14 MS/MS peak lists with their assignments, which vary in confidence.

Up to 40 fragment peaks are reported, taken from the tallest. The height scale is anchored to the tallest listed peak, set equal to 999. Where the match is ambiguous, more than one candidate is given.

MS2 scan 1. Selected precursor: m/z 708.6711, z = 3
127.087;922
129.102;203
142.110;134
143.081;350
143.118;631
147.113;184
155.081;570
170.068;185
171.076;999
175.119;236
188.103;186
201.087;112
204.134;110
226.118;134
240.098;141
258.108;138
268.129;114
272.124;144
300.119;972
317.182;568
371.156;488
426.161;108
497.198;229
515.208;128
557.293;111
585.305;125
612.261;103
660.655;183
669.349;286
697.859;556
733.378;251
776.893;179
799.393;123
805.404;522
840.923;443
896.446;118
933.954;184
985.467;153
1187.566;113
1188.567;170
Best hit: GSP(+15.99)GEAGSAGPAGPP(+15.99)GLRGSP(+15.99)GSR, probability 0.35 / something unlisted, probability 0.65
Peak labels:
m/z 175.119: y1+
m/z 226.118: int(AGP)
m/z 240.098: b3-H2O+
m/z 258.108: b3+
m/z 268.129: int(GPP(+15.99))
m/z 300.119: int(P(+15.99)GE)
m/z 371.156: int(P(+15.99)GEA)
m/z 426.161: b5-H2O+
m/z 497.198: b6-H2O+
m/z 515.208: b6+
m/z 585.305: y12++
m/z 660.655: y22+++
m/z 669.349: y14++
m/z 697.859: y15++
m/z 733.378: y16++
m/z 776.893: y17++
m/z 805.404: y18++
m/z 840.923: y19++
m/z 896.446: y20-H2O++
m/z 933.954: y21++

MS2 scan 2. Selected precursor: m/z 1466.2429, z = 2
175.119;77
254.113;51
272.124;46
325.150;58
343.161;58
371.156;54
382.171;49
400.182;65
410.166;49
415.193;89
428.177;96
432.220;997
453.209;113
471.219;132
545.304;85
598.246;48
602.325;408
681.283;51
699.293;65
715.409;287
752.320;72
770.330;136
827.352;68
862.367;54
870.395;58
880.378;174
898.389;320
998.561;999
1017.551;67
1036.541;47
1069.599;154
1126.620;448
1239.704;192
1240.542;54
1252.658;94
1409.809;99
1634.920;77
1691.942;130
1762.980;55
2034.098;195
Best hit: GPSGEP(+15.99)GTAGAP(+15.99)GTAGPQGLLGAP(+15.99)GILGLP(+15.99)GSR, probability 0.75 / something unlisted, probability 0.25
Peak labels:
m/z 175.119: y1+
m/z 254.113: int(P(+15.99)GT-H2O)
m/z 272.124: int(P(+15.99)GT)
m/z 343.161: int(P(+15.99)GTA)
m/z 371.156: int(PSGE)
m/z 400.182: a5+
m/z 410.166: b5-H2O+
m/z 415.193: y4-NH3+
m/z 428.177: b5+
m/z 432.220: y4+
m/z 471.219: int(P(+15.99)GTAGA)
m/z 545.304: y5+
m/z 598.246: b7+
m/z 602.325: y6+
m/z 681.283: b8-H2O+
m/z 699.293: b8+
m/z 715.409: y7+
m/z 752.320: b9-H2O+
m/z 770.330: b9+
m/z 827.352: b10+
m/z 870.395: a11+
m/z 880.378: b11-H2O+
m/z 898.389: b11+
m/z 998.561: y10+
m/z 1017.551: y22++
m/z 1069.599: y11+
m/z 1126.620: y12+
m/z 1239.704: y13+
m/z 1240.542: b15+
m/z 1252.658: y28++
m/z 1409.809: y15+
m/z 1634.920: y17+
m/z 1691.942: y18+
m/z 1762.980: y19+
m/z 2034.098: y22+

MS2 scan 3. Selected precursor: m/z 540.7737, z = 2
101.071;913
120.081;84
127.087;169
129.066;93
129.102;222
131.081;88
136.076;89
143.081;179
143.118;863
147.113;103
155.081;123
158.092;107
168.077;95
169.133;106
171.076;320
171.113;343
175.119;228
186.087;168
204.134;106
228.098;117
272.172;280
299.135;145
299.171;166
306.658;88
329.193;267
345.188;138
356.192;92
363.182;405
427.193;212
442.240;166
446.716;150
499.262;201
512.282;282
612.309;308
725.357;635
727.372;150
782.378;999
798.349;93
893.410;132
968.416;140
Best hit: GLQGP(+15.99)P(+15.99)GPP(+15.99)GR, probability 0.70 / something unlisted, probability 0.30
Peak labels:
m/z 101.071: imm(Q)
m/z 127.087: int(GP-CO)
m/z 143.081: int(GP(+15.99)-CO)
m/z 143.118: a2+
m/z 155.081: int(GP)
m/z 158.092: y1-NH3+
m/z 171.076: int(GP(+15.99))
m/z 171.113: b2+
m/z 175.119: y1+
m/z 186.087: int(QG)
m/z 299.135: int(QGP(+15.99))
m/z 299.171: b3+
m/z 306.658: y6++
m/z 345.188: y3+
m/z 356.192: b4+
m/z 363.182: y7++
m/z 442.240: y4+
m/z 499.262: y5+
m/z 612.309: y6+
m/z 725.357: y7+
m/z 782.378: y8+
m/z 893.410: y9-NH3+

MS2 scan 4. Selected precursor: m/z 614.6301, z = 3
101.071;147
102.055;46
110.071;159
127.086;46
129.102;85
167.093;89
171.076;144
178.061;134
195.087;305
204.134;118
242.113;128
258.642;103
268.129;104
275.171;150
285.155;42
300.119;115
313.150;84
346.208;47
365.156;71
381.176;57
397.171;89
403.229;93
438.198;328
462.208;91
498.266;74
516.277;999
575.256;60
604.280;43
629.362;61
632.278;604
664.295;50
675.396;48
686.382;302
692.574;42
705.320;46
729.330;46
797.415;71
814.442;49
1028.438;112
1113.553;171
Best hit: GHP(+15.99)GPP(+15.99)GPP(+15.99)GEQGLP(+15.99)GAAGK, probability 0.70 / something unlisted, probability 0.30
Peak labels:
m/z 101.071: imm(Q)
m/z 102.055: imm(E)
m/z 110.071: imm(H)
m/z 129.102: y1-H2O+
m/z 167.093: a2+
m/z 171.076: int(P(+15.99)G)
m/z 195.087: b2+
m/z 204.134: y2+
m/z 242.113: int(P(+15.99)GA)
m/z 258.642: y6++
m/z 268.129: int(P(+15.99)GP)
m/z 275.171: y3+
m/z 300.119: int(P(+15.99)GE)
m/z 313.150: int(P(+15.99)GAA)
m/z 346.208: y4+
m/z 365.156: b4+
m/z 381.176: int(P(+15.99)GPP(+15.99))
m/z 397.171: int(PP(+15.99)GE)
m/z 403.229: y5+
m/z 438.198: int(P(+15.99)GPP(+15.99)G)
m/z 462.208: b5+
m/z 516.277: y6+
m/z 575.256: b6+
m/z 604.280: a7+
m/z 629.362: y7+
m/z 632.278: b7+
m/z 686.382: y8+
m/z 729.330: b8+
m/z 797.415: y9-NH3+
m/z 814.442: y9+
m/z 1028.438: b11+
m/z 1113.553: y12+

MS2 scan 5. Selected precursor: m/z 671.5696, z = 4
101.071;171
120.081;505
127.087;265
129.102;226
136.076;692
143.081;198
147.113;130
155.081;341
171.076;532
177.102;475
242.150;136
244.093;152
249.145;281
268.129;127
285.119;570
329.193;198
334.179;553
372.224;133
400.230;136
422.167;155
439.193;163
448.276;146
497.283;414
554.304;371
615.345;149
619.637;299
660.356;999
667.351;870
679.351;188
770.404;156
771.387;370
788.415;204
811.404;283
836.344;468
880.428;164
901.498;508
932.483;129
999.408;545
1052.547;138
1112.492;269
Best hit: GFP(+15.99)GNPGPP(+15.99)GSP(+15.99)GAAGHQGAIGSP(+15.99)GPAGPR, probability 0.10 / GFPGNP(+15.99)GPP(+15.99)GSP(+15.99)GAAGHQGAIGSP(+15.99)GPAGPR, probability 0.10 / GFP(+15.99)GNP(+15.99)GPPGSP(+15.99)GAAGHQGAIGSP(+15.99)GPAGPR, probability 0.10 / GFP(+15.99)GNP(+15.99)GPP(+15.99)GSPGAAGHQGAIGSP(+15.99)GPAGPR, probability 0.10 / something unlisted, probability 0.60
These differ only in where the modification sits.
Peak labels under the best match:
m/z 101.071: imm(Q)
m/z 120.081: imm(F)
m/z 177.102: a2+
m/z 242.150: int(GAI)
m/z 249.145: y5++
m/z 268.129: int(GPP(+15.99))
m/z 285.119: int(P(+15.99)GN)
m/z 329.193: y3+
m/z 334.179: y7++
m/z 400.230: y4+
m/z 439.193: int(P(+15.99)GNPG)
m/z 497.283: y5+
m/z 554.304: y6+
m/z 667.351: y7+
m/z 811.404: y9+
m/z 1052.547: y12+

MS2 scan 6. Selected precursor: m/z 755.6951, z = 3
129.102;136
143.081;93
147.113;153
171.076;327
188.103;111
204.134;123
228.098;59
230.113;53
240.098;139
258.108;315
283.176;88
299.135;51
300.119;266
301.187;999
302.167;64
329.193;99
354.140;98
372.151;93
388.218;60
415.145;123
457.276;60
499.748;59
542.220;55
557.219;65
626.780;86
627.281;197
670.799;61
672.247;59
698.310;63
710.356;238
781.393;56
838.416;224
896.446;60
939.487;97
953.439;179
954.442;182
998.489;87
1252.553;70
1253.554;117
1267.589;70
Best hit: GGP(+15.99)GSP(+15.99)GPKGEKGEP(+15.99)GGAGADGVPGK, probability 0.35 / something unlisted, probability 0.65
Peak labels:
m/z 129.102: y1-H2O+
m/z 147.113: y1+
m/z 204.134: y2+
m/z 228.098: b3+
m/z 240.098: int(P(+15.99)GS-H2O)
m/z 258.108: int(P(+15.99)GS)
m/z 283.176: y3-H2O+
m/z 299.135: int(P(+15.99)GGA)
m/z 300.119: int(GEP(+15.99))
m/z 301.187: y3+
m/z 354.140: b5-H2O+
m/z 372.151: b5+
m/z 457.276: y5+
m/z 499.748: y12++
m/z 542.220: b7+
m/z 953.439: b11+
m/z 954.442: b11+ isotope
m/z 998.489: y12+
m/z 1267.589: b14+

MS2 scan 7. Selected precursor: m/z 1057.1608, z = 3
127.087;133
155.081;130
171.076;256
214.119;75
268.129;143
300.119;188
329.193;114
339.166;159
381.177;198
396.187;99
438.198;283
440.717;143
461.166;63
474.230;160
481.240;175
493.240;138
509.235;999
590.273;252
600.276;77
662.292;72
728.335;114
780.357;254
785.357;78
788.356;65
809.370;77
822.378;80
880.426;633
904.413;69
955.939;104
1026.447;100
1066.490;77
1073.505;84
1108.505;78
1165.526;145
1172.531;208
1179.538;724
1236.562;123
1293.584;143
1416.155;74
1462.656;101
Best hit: GGAGPP(+15.99)GPEGGKGPAGPP(+15.99)GPP(+15.99)GASGSP(+15.99)GLQGMP(+15.99)GER, probability 0.25 / something unlisted, probability 0.75
Peak labels:
m/z 474.230: y4+
m/z 509.235: b13-H2O++
m/z 600.276: y12-H2O++
m/z 662.292: y6+
m/z 1073.505: y10+

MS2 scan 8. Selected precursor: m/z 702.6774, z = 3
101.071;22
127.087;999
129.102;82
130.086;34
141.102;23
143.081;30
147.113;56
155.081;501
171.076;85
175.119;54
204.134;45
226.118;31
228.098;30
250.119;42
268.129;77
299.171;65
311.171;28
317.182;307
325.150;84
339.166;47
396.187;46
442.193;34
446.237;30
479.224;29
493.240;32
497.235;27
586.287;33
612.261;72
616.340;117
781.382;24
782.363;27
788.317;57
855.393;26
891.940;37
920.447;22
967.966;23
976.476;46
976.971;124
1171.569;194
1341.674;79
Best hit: GPP(+15.99)GPAGTNGIP(+15.99)GTRGPSGEP(+15.99)GK, probability 0.35 / something unlisted, probability 0.65
Peak labels:
m/z 127.087: a2+
m/z 129.102: y1-H2O+
m/z 130.086: y1-NH3+
m/z 143.081: int(P(+15.99)G-CO)
m/z 147.113: y1+
m/z 155.081: b2+
m/z 171.076: int(P(+15.99)G)
m/z 204.134: y2+
m/z 226.118: int(GPA)
m/z 250.119: b3-H2O+
m/z 268.129: b3+
m/z 299.171: y3-H2O+
m/z 317.182: y3+
m/z 325.150: b4+
m/z 339.166: int(P(+15.99)GPA)
m/z 396.187: int(P(+15.99)GPAG)
m/z 493.240: b6+
m/z 497.235: int(P(+15.99)GPAGT)
m/z 586.287: y12++
m/z 967.966: y21-NH3++
m/z 976.476: y21++
m/z 1171.569: y12+
m/z 1341.674: y14+

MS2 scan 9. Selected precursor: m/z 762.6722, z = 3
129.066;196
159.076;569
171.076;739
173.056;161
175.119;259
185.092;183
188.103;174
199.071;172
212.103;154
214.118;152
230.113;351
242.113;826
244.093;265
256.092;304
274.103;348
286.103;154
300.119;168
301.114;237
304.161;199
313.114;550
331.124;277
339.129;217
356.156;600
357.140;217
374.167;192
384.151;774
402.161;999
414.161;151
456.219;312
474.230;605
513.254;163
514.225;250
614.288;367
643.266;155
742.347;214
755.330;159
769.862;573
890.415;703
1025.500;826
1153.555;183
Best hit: unidentified

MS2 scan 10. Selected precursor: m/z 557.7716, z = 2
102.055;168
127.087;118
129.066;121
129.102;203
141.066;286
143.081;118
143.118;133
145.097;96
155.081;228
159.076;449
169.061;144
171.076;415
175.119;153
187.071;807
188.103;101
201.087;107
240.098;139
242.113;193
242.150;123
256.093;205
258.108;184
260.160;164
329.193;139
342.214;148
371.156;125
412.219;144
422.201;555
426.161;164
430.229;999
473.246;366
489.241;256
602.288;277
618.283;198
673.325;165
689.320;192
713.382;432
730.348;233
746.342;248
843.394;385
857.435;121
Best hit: GEAGSP(+15.99)GIP(+15.99)GP(+15.99)K, probability 0.40 / something unlisted, probability 0.60
Peak labels:
m/z 102.055: imm(E)
m/z 129.102: y1-H2O+
m/z 159.076: a2+
m/z 169.061: b2-H2O+
m/z 187.071: b2+
m/z 240.098: b3-H2O+
m/z 242.150: y2-H2O+
m/z 258.108: b3+
m/z 260.160: y2+
m/z 412.219: y4-H2O+
m/z 430.229: y4+
m/z 713.382: y7+
m/z 857.435: y9+

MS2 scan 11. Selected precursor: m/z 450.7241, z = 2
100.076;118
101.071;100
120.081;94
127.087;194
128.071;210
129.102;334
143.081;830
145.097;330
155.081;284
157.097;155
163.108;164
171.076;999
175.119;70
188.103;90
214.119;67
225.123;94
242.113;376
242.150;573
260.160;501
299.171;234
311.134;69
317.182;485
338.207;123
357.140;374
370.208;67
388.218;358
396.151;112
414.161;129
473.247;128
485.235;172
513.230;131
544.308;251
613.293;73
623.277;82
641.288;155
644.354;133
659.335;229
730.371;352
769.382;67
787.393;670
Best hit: no reliable match

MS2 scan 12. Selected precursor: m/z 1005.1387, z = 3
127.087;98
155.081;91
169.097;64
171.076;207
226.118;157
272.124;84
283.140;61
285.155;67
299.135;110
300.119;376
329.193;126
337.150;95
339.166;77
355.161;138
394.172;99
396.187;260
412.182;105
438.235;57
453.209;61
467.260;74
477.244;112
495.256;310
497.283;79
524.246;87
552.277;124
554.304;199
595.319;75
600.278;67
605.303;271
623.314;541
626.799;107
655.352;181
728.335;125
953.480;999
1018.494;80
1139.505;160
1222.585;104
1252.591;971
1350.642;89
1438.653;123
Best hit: GPP(+15.99)GAVGAP(+15.99)GPQGFQGPAGEP(+15.99)GEP(+15.99)GQTGPAGPR, probability 0.35 / something unlisted, probability 0.65
Peak labels:
m/z 127.087: a2+
m/z 155.081: b2+
m/z 169.097: int(PA)
m/z 171.076: int(P(+15.99)G)
m/z 226.118: int(PQ)
m/z 283.140: int(GPQ)
m/z 285.155: int(GAVG)
m/z 299.135: int(P(+15.99)GQ)
m/z 300.119: int(GEP(+15.99))
m/z 329.193: y3+
m/z 339.166: int(PP(+15.99)GA)
m/z 355.161: int(PAGE)
m/z 396.187: b5+
m/z 438.235: int(PP(+15.99)GAV)
m/z 453.209: int(P(+15.99)GPQG)
m/z 467.260: a6+
m/z 477.244: y10++
m/z 495.256: b6+
m/z 497.283: y5+
m/z 552.277: b7+
m/z 554.304: y6+
m/z 595.319: a8+
m/z 600.278: int(P(+15.99)GPQGF)
m/z 605.303: b8-H2O+
m/z 623.314: b8+
m/z 626.799: y13++
m/z 655.352: y7+
m/z 953.480: y10+
m/z 1018.494: b12+
m/z 1222.585: b14+
m/z 1252.591: y13+
m/z 1350.642: b15+
m/z 1438.653: y15+

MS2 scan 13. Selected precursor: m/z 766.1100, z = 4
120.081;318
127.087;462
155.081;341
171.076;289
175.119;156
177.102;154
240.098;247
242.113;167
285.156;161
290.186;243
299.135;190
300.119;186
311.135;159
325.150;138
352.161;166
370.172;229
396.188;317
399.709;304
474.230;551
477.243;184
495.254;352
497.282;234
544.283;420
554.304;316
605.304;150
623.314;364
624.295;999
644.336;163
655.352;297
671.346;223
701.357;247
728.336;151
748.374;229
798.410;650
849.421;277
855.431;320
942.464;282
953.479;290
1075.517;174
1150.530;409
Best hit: GPSGAP(+15.99)GPDGNKGEAGAVGAP(+15.99)GSAGASGPGGLP(+15.99)GER, probability 0.35 / something unlisted, probability 0.65
Peak labels:
m/z 127.087: a2+
m/z 155.081: b2+
m/z 175.119: y1+
m/z 242.113: b3+
m/z 285.156: y5-H2O++
m/z 299.135: b4+
m/z 300.119: int(P(+15.99)GE)
m/z 352.161: b5-H2O+
m/z 370.172: b5+
m/z 399.709: y8++
m/z 474.230: y4+
m/z 495.254: int(PGGLP(+15.99)G)
m/z 644.336: y6+
m/z 701.357: y7+
m/z 798.410: y8+
m/z 855.431: y9+
m/z 942.464: y10+

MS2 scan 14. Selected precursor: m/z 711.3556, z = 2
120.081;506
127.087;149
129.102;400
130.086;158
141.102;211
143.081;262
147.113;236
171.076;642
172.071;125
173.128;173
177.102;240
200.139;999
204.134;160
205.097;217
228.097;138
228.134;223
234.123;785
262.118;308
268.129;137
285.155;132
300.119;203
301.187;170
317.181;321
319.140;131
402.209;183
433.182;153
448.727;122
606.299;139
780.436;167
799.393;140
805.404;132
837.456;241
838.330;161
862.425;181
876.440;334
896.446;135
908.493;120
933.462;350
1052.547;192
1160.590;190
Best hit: (+57.02)-GFGNIATNEDAKK, probability 0.65 / something unlisted, probability 0.35
Peak labels:
m/z 120.081: imm(F)
m/z 129.102: y1-H2O+
m/z 130.086: y1-NH3+
m/z 147.113: y1+
m/z 234.123: a2+
m/z 262.118: b2+
m/z 285.155: int(GNI)
m/z 319.140: b3+
m/z 433.182: b4+
m/z 805.404: y7+
m/z 876.440: y8+
m/z 1160.590: y11+

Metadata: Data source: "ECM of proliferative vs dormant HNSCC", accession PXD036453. Organisms in this study: Homo sapiens and Mus musculus. The enzyme used for digestion was trypsin. Mass spectrometer: LTQ Orbitrap Velos.